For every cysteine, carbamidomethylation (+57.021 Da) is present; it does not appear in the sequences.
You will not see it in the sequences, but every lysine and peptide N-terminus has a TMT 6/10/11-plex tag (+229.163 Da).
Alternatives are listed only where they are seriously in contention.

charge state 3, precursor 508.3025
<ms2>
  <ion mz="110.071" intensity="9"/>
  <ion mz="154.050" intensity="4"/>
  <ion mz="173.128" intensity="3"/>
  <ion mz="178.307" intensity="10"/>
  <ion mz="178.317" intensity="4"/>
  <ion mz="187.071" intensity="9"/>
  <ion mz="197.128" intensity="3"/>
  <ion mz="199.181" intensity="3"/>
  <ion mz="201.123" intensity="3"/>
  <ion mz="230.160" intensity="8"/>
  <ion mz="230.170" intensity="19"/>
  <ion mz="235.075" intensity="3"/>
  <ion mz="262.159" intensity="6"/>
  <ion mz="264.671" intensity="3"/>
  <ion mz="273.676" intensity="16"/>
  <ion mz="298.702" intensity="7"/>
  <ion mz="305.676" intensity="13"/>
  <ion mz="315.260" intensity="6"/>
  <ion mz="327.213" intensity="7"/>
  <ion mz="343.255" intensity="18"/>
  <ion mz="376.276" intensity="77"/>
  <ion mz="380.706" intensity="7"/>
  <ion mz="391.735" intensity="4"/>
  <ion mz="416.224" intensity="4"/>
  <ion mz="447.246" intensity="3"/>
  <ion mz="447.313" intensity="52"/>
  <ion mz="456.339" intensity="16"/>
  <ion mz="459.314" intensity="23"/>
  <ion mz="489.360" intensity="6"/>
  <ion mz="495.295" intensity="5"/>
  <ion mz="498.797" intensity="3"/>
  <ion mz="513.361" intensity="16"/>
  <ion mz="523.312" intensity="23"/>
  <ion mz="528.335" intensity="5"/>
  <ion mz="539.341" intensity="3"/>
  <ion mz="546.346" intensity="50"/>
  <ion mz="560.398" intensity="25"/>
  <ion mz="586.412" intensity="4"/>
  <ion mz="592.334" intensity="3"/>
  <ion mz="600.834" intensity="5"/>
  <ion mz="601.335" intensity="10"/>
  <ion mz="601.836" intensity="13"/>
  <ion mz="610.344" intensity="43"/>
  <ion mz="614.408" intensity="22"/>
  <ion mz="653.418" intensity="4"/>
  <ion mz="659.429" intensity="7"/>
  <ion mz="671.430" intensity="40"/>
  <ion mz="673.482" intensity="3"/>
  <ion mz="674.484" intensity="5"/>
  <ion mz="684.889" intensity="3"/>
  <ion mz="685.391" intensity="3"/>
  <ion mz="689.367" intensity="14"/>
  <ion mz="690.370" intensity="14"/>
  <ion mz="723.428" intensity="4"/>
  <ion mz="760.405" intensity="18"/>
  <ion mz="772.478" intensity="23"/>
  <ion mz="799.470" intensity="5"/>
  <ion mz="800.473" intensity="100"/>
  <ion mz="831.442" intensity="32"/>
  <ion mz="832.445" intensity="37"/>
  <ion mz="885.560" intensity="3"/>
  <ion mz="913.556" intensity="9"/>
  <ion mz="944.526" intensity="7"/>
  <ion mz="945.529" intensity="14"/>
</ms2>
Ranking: {"ILGTGELSM(+15.99)K": 0.99}
Modifications: oxidation on M9 | Formula: C61[13C]8H121N13[15N]2O20S | Calculated mass: 1521.8842 Da | Error: +1.0 ppm | Intensity explained: 62% | Backbone bonds with an ion: 9 of 9 | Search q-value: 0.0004 | Neutral mass: 1521.886 Da | Order not fixed by the main ion series: none
Assignments: {"y1": 376.276, "y2": 523.312, "y2++": 262.159, "y3": 610.344, "y3++": 305.676, "y4": 723.428, "b1": 343.255, "b2": 456.339, "b3": 513.361, "b4": 614.408, "b5": 671.430, "b6": 800.473, "b7": 913.556, "y2-CH4SO": 459.314, "y2-CH4SO++": 230.160, "y3-CH4SO": 546.346, "y3-H2O": 592.334, "y3-CH4SO++": 273.676, "y4-CH4SO": 659.429, "b5-H2O": 653.418, "a1": 315.260, "a4": 586.412, "a6": 772.478, "a7": 885.560, "int. LS-CO": 173.128, "int. GE": 187.071, "int. LS": 201.123, "int. SM(+15.99)": 235.075, "intact tag": 230.170}

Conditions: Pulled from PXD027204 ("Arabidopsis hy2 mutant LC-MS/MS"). Sample from Arabidopsis thaliana. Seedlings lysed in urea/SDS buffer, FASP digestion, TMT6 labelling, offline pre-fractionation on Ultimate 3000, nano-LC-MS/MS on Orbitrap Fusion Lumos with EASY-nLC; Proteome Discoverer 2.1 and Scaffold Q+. Sample conditions: strain: Col-4; material: seedlings; genotype: wild type; medium: half-strength Murashige and Skoog, 1% sucrose, agar; fraction: 5. The digestion used trypsin. Acquired on Orbitrap Fusion Lumos with HCD.